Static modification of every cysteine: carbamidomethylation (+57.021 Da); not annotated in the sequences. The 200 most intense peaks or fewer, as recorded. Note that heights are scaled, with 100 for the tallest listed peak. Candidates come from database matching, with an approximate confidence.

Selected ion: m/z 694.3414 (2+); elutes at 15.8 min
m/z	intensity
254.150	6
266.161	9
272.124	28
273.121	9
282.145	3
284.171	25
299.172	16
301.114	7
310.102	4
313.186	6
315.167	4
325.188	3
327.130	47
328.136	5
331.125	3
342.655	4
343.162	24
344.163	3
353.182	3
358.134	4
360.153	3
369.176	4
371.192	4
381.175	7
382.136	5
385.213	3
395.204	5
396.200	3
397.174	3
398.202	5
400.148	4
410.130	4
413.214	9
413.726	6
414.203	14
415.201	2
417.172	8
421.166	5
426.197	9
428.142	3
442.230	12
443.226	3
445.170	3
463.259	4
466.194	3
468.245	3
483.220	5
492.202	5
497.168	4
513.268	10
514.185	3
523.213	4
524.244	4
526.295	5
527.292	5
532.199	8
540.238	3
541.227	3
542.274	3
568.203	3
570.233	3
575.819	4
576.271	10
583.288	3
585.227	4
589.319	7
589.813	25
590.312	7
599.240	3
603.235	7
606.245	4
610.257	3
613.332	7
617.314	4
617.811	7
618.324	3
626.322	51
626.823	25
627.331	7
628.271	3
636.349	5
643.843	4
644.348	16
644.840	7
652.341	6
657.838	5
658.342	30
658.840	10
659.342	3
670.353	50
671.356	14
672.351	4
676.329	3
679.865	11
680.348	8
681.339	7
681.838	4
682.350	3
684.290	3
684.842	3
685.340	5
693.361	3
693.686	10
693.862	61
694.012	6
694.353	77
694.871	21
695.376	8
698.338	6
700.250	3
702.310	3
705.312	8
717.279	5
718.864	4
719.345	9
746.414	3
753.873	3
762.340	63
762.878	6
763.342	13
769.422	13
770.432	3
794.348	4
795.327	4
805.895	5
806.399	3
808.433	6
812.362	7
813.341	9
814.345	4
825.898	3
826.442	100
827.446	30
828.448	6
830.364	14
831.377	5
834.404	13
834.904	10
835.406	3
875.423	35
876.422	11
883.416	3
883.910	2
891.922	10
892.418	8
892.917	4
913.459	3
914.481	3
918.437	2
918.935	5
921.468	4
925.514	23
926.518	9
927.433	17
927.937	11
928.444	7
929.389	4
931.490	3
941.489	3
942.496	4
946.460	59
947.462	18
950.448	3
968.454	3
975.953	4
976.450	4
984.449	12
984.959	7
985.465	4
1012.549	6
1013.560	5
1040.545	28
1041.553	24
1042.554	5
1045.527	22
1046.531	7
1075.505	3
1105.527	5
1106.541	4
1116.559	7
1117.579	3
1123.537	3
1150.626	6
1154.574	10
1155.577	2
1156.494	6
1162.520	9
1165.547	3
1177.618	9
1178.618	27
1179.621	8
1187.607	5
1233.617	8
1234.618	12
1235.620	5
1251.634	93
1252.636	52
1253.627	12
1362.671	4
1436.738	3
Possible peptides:
1. AEAAVALGESQDAR, probability 99%
Mods: none | Monoisotopic mass: 1386.6739 Da | Error: -4.1 ppm | Intensity explained: 18% | Protein: PBS lyase HEAT-like repeat protein (MXAN_3838, Q1D5Q3) | Precursor neutral mass: 1386.668 Da
Identified fragments: 272.124: b3 | 313.186: int. AAVA | 315.167: a4 | 331.125: int. SQD | 343.162: b4 | 344.163: b4 iso1 | 371.192: int. EAAV | 442.230: b5 | 513.268: b6 | 576.271: y5 | 685.340: p-H2O^2 | 705.312: y6 | 762.340: y7 | 763.342: y7 iso1 | 875.423: y8 | 876.422: y8 iso1 | 946.460: y9 | 947.462: y9 iso1 | 1045.527: y10 | 1046.531: y10 iso1 | 1116.559: y11 | 1187.607: y12
Likely co-fragmented peptide: INADGSSGQPNDVGVGSIEHK (3+, m/z 694.33): 284.171: y2 | 299.172: b3 | 413.214: y3 | 613.332: y5 | 670.353: y6 | 702.310: b8 | 769.422: y7 | 826.442: y8 | 830.364: b9 | 925.514: y9 | 1040.545: y10 | 1154.574: y11 | 1156.494: b12 | 1251.634: y12

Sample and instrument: The sample is from Myxococcus xanthus DK 1622. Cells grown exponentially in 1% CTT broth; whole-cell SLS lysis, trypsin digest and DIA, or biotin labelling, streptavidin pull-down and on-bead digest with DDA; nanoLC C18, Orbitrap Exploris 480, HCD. Sample details: strain: DK1622 background; material: cells. Protease used: trypsin. MS/MS on Orbitrap Exploris 480, fragmentation by HCD.